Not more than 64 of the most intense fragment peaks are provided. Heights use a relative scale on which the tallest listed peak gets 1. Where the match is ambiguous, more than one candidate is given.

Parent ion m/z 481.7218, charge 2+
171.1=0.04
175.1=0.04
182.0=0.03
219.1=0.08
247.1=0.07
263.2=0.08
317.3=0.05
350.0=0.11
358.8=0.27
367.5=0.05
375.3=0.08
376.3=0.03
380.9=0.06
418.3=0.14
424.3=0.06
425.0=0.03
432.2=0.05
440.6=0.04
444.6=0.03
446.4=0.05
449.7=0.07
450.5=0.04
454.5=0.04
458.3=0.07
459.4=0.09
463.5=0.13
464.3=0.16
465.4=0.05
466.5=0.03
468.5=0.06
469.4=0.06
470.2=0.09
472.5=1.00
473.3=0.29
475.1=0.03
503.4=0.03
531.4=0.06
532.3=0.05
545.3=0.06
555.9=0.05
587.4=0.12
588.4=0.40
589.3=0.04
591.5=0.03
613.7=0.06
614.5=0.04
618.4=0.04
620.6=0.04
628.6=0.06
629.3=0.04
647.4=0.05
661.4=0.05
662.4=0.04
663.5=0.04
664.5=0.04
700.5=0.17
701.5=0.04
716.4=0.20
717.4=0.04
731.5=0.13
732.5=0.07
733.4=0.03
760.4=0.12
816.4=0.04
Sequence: DMQGLNER - confident, 99%
PTMs: none
Chemical formula: C37H63N13O15S
Monoisotopic mass: 961.4287 Da
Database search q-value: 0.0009
Residues the ladder does not order: D1-M2, N6-E7
Identified fragments:
171.1=0.04 [?]
175.1=0.04 [y1]
182.0=0.03 [?]
219.1=0.08 [a2]
247.1=0.07 [b2]
263.2=0.08 [?]
317.3=0.05 [?]
350.0=0.11 [y6-H2O 2+]
358.8=0.27 [y6 2+]
367.5=0.05 [?]
375.3=0.08 [b3]
376.3=0.03 [?]
380.9=0.06 [?]
418.3=0.14 [y3]
424.3=0.06 [?]
425.0=0.03 [?]
432.2=0.05 [b4]
440.6=0.04 [?]
444.6=0.03 [?]
446.4=0.05 [?]
449.7=0.07 [?]
450.5=0.04 [?]
454.5=0.04 [?]
458.3=0.07 [?]
459.4=0.09 [?]
463.5=0.13 [?]
464.3=0.16 [?]
465.4=0.05 [?]
466.5=0.03 [?]
468.5=0.06 [?]
469.4=0.06 [?]
470.2=0.09 [?]
472.5=1.00 [precursor-H2O 2+]
473.3=0.29 [?]
475.1=0.03 [?]
503.4=0.03 [?]
531.4=0.06 [y4]
532.3=0.05 [?]
545.3=0.06 [b5]
555.9=0.05 [?]
587.4=0.12 [?]
588.4=0.40 [y5]
589.3=0.04 [y5 M+1]
591.5=0.03 [?]
613.7=0.06 [?]
614.5=0.04 [?]
618.4=0.04 [?]
620.6=0.04 [?]
628.6=0.06 [?]
629.3=0.04 [?]
647.4=0.05 [?]
661.4=0.05 [?]
662.4=0.04 [?]
663.5=0.04 [?]
664.5=0.04 [?]
700.5=0.17 [?]
701.5=0.04 [?]
716.4=0.20 [y6]
717.4=0.04 [y6 M+1]
731.5=0.13 [?]
732.5=0.07 [?]
733.4=0.03 [?]
760.4=0.12 [a7]
816.4=0.04 [?]

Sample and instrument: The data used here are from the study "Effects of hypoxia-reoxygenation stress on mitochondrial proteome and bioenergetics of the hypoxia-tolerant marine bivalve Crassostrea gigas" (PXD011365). Sample from Magallana gigas. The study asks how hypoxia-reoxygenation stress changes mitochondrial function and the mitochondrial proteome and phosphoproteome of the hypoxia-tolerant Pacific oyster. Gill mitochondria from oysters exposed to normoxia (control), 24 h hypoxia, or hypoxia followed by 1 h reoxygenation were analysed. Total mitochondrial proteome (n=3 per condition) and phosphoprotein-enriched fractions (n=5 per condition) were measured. Sample details: material: gill mitochondria; extract: phosphoprotein-enriched mitochondrial proteins. Proteins were cut into peptides with trypsin. MS2 resolution: low (0.5 m/z tolerance).